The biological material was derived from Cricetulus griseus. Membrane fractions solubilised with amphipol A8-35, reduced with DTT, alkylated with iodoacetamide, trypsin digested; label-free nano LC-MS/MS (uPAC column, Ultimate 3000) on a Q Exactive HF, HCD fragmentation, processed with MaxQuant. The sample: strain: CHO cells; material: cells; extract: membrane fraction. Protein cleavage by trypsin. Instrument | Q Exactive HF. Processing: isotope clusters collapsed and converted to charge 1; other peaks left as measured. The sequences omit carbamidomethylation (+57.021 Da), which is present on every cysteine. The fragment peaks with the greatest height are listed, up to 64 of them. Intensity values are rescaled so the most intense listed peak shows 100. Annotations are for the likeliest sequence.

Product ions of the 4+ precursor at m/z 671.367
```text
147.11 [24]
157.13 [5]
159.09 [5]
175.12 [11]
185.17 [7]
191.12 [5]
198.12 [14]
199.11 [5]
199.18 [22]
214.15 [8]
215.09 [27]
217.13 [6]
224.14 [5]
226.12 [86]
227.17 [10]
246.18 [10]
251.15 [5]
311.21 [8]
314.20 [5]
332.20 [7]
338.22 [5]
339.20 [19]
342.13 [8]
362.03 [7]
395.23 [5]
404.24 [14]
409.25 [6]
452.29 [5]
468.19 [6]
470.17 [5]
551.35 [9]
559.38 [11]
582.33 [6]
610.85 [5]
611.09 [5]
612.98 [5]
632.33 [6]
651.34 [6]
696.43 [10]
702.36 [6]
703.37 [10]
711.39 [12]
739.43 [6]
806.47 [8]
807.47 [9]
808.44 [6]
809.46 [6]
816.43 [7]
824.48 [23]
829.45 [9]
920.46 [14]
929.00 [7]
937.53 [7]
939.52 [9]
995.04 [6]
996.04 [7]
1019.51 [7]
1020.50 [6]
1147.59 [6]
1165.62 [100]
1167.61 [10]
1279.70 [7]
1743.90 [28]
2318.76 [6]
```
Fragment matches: 147.11 = y1 | 246.18 = y2 | 559.38 = y5 | 696.43 = y6 | 824.48 = y7 | 939.52 = y8 | 1165.62 = y10 | 829.45 = y14++ | 995.04 = y17++ | 808.44 = y21+++ | 468.19 = b4 | 1743.90 = b15 | 806.47 = y7-H2O | 807.47 = y7-NH3 | 404.24 = y7-NH3++ | 1147.59 = y10-H2O | 314.20 = SLL internal | 332.20 = IAF internal | 409.25 = Q(-nh3)IIA internal
Rank 1: CVPQ(-nh3)IIAFLHNKIPEDQHSLLVK
Estimated probability: 0.35
Next best: -